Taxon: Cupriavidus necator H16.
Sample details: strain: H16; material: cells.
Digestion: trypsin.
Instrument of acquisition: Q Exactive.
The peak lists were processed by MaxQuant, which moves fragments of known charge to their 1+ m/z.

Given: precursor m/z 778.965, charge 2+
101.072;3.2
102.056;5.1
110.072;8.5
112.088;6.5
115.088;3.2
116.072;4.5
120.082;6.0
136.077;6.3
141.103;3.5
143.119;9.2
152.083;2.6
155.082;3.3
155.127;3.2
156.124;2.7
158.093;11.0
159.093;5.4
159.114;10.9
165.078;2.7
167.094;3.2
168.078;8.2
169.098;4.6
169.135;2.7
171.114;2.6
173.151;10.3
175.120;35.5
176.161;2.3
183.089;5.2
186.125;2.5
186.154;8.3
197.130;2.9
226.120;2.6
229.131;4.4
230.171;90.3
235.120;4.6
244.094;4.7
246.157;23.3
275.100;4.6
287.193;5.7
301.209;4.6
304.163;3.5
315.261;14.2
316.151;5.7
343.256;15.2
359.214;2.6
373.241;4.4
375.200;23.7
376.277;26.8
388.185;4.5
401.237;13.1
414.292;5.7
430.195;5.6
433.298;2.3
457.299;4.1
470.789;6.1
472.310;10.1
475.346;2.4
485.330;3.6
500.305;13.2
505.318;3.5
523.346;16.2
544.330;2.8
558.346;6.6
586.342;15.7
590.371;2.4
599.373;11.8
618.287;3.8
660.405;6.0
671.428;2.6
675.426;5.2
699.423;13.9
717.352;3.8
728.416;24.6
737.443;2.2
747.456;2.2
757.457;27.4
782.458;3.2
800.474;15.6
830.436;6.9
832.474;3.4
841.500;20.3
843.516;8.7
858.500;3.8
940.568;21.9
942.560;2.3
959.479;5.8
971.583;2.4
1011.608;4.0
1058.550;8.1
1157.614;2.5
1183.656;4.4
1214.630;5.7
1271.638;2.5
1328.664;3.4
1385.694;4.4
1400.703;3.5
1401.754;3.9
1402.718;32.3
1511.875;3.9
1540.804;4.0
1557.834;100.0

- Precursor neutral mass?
  The value is 1555.915 Da, the product of (m/z − 1.00728) and 2.

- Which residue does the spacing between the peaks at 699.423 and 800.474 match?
  That is a gap of 101.051, so it matches threonine (T) (residue mass 101.048).

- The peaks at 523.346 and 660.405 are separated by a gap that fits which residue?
  Gap: 137.059 | Match: histidine (H) | Residue mass: 137.059

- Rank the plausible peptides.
  [TMT6plex]-INELTPHFK[TMT6plex]
P(correct): 0.99

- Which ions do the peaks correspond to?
  y1 (376.277), y2 (523.346), y3 (660.405), y4 (757.457), y5 (858.500), y6 (971.583), b1 (343.256), b2 (457.299), b3 (586.342), b4 (699.423), b5 (800.474), b5-H2O (782.458), a1 (315.261), a3 (558.346), a4 (671.428), immonium E (102.056), immonium H (110.072), immonium F (120.082), cleaved tag (230.171)

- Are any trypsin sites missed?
  No, none.

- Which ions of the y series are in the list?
  y1, y2, y3, y4, y5 and y6.

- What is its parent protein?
  Small ribosomal subunit protein uS15 (rpsO, Q0KCT5), residues 36 to 44.

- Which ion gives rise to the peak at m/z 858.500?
  The m/z 858.500 peak is y5, meaning the last 5 residues (TPHFK), charge 1+.